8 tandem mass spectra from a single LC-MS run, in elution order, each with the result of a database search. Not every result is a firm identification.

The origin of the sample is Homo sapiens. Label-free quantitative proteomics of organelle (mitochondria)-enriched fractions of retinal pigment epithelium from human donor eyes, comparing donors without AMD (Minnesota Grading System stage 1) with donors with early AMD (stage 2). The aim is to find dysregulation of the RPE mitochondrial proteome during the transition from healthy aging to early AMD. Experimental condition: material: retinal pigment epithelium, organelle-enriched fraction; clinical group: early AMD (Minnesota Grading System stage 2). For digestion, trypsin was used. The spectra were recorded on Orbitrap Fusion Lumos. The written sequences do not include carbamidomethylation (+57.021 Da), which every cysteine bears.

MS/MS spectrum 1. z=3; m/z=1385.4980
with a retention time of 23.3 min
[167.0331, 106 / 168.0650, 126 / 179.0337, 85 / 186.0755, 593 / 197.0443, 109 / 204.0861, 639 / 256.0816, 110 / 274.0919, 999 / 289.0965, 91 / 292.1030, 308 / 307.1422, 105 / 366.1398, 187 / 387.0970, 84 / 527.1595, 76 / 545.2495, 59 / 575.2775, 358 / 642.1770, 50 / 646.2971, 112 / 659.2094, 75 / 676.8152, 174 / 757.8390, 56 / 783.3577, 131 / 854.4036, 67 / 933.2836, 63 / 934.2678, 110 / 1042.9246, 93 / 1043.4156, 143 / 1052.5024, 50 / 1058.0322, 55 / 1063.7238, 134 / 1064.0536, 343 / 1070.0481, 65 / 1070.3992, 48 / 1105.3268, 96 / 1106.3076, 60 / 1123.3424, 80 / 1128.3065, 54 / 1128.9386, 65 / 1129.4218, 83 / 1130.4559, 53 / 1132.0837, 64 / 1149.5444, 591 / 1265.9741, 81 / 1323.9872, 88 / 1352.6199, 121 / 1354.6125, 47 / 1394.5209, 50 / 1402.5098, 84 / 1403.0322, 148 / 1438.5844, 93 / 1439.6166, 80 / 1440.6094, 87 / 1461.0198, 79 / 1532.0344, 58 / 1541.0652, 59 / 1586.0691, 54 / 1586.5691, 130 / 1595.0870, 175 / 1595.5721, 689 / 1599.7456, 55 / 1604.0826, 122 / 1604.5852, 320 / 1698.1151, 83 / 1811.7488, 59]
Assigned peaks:
  307.1422 y2 +CK
  545.2495 y4 +TH
  646.2971 y5 +T
  783.3577 y6 +H
  854.4036 y7 +A
  1052.5024 y9 +PT
  1149.5444 y10 +P
  575.2775 y10^2
  1811.7488 y15
  1042.9246 y18^2 +GTD
  1128.9386 y20^2 +GD
  1265.9741 y22^2 +NC
  1402.5098 y25^2 +GTD
  289.0965 b2 +QC
  1123.3424 b10
  387.0970 b3-NH3
  659.2094 b6-H2O
  933.2836 b8-H2O
  934.2678 b8-NH3
  1105.3268 b10-H2O
  1106.3076 b10-NH3
  168.0650 oxonium HexNAc-2H2O
  186.0755 oxonium HexNAc-H2O
  204.0861 oxonium HexNAc
  274.0919 oxonium NeuAc-H2O
  292.1030 oxonium NeuAc
  366.1398 oxonium HexHexNAc
  1604.0826 Y0^2
  1604.5852 Y0^2+i
ID: QCDGTDNCGDGTDEEDCEPPTAHTTHCK plus O-linked sugar of composition HexNAc1Hex1NeuAc2 (+947.323 Da), site not determined
Match confidence: fairly confident

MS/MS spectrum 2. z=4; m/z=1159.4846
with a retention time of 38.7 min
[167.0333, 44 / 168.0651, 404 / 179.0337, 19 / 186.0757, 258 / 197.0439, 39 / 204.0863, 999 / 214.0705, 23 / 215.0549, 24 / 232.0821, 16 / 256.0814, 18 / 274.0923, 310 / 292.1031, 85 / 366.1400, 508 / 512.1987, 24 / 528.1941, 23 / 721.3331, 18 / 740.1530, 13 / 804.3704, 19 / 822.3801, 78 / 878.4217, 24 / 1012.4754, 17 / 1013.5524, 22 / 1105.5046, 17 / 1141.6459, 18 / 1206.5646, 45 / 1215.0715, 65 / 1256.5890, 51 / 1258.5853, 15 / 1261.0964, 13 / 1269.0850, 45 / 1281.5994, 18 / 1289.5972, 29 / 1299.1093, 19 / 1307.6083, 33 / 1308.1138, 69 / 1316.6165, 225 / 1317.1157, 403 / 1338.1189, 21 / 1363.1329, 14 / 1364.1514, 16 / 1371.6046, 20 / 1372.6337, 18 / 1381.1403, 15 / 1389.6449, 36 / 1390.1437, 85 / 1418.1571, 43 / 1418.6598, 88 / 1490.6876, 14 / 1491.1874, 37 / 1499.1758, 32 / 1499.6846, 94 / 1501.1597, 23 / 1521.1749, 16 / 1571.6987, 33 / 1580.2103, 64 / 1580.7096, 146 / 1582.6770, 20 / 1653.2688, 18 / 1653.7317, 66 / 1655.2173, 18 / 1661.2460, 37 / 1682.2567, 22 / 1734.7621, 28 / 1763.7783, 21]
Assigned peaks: none made
ID: none found

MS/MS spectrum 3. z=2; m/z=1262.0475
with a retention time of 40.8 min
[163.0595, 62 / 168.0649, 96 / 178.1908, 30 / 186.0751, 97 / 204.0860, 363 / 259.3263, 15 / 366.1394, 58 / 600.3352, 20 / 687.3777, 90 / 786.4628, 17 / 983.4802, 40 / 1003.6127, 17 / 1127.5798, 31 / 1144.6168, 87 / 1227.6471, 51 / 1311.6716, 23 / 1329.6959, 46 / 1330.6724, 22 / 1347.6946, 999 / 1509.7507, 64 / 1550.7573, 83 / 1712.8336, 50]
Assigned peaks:
  600.3352 y6
  687.3777 y7 +S
  168.0649 oxonium HexNAc-2H2O
  186.0751 oxonium HexNAc-H2O
  204.0860 oxonium HexNAc
  366.1394 oxonium HexHexNAc
  1509.7507 Y1+Fuc
  1712.8336 Y2+Fuc
ID: IM[+15.9949]N[+1362.4808]VSGGPITR
Match confidence: fairly confident
Formula: C100H171N17O55S | Precursor mass error: -0.9 ppm

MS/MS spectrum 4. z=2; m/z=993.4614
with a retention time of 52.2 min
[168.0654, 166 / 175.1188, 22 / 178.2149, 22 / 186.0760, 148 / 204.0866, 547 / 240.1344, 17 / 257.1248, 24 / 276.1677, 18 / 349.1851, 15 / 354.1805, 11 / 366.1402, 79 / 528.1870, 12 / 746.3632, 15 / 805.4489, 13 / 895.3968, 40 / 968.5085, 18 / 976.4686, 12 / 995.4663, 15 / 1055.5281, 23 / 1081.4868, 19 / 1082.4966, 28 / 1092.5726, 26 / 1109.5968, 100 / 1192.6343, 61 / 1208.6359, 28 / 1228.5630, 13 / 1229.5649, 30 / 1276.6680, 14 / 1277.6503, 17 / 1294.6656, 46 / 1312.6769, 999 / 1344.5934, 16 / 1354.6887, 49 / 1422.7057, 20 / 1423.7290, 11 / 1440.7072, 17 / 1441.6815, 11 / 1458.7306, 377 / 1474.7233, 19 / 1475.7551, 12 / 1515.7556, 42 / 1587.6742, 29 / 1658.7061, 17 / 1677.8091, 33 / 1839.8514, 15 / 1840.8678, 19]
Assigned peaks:
  175.1188 y1 +R
  276.1677 y2 +T
  240.1344 b3-H2O
  168.0654 oxonium HexNAc-2H2O
  186.0760 oxonium HexNAc-H2O
  204.0866 oxonium HexNAc
  366.1402 oxonium HexHexNAc
  528.1870 oxonium Hex2HexNAc
  1109.5968 Y0
  1312.6769 Y1
  1458.7306 Y1+Fuc
  1515.7556 Y2
  1677.8091 Y3
  1839.8514 Y4
  1840.8678 Y4+i
ID: GSLSYLN[+876.3223]VTR
Match confidence: fairly confident
Formula: C82H136N16O40 | Precursor mass error: -0.9 ppm

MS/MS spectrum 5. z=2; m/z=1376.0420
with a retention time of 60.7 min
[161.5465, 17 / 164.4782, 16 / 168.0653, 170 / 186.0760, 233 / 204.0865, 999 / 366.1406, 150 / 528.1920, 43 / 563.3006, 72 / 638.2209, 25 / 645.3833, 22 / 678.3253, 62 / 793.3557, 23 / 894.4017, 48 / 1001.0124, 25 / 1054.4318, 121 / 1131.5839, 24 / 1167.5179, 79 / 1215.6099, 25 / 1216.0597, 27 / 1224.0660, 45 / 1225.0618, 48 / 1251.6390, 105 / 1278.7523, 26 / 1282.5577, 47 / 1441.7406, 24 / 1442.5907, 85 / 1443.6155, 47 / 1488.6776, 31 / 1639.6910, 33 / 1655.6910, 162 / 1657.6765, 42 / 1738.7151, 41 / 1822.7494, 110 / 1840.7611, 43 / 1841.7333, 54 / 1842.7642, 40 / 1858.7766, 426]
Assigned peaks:
  563.3006 y5
  678.3253 y6 +D
  793.3557 y7 +D
  894.4017 y8 +T
  1054.4318 y9 +C
  1167.5179 y10 +I
  1282.5577 y11 +D
  1442.5907 y12 +C
  168.0653 oxonium HexNAc-2H2O
  186.0760 oxonium HexNAc-H2O
  204.0865 oxonium HexNAc
  366.1406 oxonium HexHexNAc
  528.1920 oxonium Hex2HexNAc
  1655.6910 Y0
  1858.7766 Y1
ID: N[+1095.3966]VCDICTDDLMGSR
Match confidence: fairly confident
Formula: C105H175N23O56S3 | Precursor mass error: -0.8 ppm

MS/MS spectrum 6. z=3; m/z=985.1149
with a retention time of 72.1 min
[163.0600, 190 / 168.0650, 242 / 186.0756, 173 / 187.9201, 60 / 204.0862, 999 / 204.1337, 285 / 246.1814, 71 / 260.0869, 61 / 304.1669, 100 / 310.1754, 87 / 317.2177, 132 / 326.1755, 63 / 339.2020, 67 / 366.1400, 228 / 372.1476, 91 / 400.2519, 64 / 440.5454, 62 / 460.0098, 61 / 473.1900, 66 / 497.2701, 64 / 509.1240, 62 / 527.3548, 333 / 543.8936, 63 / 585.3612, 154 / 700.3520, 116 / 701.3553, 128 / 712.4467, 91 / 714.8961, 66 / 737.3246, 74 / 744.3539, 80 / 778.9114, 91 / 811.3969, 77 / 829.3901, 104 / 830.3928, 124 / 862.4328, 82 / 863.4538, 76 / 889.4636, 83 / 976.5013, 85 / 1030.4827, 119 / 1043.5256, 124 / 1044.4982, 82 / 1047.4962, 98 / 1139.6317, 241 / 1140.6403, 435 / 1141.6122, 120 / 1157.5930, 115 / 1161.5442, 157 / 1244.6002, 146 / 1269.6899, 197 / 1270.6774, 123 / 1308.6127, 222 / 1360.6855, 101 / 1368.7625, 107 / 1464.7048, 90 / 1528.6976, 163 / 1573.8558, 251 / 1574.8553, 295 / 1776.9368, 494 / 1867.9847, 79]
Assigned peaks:
  204.1337 y2 +GK
  317.2177 y3 +I
  527.3548 y5 +PL
  712.4467 y7 +GQ
  1157.5930 y11
  1270.6774 y12 +I
  304.1669 b3 +GVF
  862.4328 b8
  1047.4962 b10 +GQ
  744.3539 b7-NH3
  1030.4827 b10-NH3
  168.0650 oxonium HexNAc-2H2O
  186.0756 oxonium HexNAc-H2O
  204.0862 oxonium HexNAc
  366.1400 oxonium HexHexNAc
  1573.8558 Y0
  1776.9368 Y1
  339.2020 QPL internal
  1574.8553 Y0+i
ID: GVFITN[+1378.4757]ETGQPLIGK isolated at M+1
Match confidence: fairly confident
Formula: C123H202N20O62

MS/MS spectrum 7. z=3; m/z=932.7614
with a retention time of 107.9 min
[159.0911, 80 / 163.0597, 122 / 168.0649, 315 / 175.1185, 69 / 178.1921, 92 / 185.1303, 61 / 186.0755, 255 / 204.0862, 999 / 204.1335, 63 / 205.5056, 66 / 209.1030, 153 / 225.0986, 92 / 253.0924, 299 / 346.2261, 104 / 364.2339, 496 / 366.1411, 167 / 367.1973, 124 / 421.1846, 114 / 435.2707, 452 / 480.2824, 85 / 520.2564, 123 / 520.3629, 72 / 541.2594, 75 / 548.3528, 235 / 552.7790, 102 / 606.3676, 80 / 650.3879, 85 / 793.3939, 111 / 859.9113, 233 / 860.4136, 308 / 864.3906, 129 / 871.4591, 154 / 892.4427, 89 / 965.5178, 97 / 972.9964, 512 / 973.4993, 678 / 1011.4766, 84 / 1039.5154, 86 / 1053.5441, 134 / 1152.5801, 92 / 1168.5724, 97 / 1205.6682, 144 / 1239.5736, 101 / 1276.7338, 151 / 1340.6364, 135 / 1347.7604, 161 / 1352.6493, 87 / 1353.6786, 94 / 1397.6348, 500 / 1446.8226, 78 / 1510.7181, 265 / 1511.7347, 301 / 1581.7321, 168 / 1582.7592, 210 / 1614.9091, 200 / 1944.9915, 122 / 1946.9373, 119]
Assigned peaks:
  175.1185 y1 +R
  364.2339 b3 +LLH
  435.2707 b4 +A
  548.3528 b5 +L
  892.4427 b9
  1039.5154 b10 +F
  520.2564 b10^2
  346.2261 b3-H2O
  168.0649 oxonium HexNAc-2H2O
  186.0755 oxonium HexNAc-H2O
  204.0862 oxonium HexNAc
  366.1411 oxonium HexHexNAc
  871.4591 Y0^2
  972.9964 Y1^2
  1944.9915 Y1
  973.4993 Y1^2+i
ID: LLHALGGDDFLGMLN[+1054.3700]R
Match confidence: fairly confident
Formula: C117H190N24O52S | Precursor mass error: -2.1 ppm

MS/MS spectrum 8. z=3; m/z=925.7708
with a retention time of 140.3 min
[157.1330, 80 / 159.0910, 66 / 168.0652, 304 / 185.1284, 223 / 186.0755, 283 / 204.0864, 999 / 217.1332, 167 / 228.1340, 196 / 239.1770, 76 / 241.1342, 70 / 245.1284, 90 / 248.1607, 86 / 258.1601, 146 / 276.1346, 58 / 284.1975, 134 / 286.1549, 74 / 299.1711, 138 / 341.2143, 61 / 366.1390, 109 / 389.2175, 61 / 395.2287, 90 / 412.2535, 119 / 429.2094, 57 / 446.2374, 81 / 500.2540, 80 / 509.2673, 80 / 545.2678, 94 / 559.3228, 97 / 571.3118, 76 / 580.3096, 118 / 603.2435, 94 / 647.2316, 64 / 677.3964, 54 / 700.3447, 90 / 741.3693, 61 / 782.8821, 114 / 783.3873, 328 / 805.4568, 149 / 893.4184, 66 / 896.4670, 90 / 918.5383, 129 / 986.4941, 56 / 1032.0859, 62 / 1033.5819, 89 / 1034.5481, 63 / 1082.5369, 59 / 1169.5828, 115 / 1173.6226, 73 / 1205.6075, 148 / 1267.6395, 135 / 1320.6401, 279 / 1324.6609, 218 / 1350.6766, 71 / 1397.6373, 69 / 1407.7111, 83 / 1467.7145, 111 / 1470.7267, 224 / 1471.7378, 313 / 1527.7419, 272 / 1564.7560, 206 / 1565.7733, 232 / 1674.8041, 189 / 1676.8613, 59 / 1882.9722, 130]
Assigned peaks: none made
ID: not identified